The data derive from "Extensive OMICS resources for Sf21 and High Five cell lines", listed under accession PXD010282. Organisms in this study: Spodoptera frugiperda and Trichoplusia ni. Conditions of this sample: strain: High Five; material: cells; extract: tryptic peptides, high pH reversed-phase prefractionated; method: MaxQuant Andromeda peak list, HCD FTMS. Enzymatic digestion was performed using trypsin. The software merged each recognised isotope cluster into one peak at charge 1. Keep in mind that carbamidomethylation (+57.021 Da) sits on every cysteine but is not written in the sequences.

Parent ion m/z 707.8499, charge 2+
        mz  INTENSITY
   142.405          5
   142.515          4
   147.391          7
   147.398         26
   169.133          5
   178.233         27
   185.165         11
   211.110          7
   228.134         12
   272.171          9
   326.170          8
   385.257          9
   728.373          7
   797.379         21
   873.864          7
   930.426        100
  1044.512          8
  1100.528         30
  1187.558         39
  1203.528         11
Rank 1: LNSGISDNNDLPR, probability 99%
Mods: none; Calculated mass: 1413.6848 Da; Error: +0.3 ppm; Share of listed intensity explained: 62%; Bond coverage: 6 of 12; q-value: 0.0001; Precursor neutral mass: 1413.685 Da
Peak labels: 211.11 = b2-NH3 | 228.13 = b2 | 272.17 = y2 | 326.17 = DLP internal | 385.26 = y3 | 728.37 = y6 | 930.43 = y8 | 1100.53 = y10 | 1187.56 = y11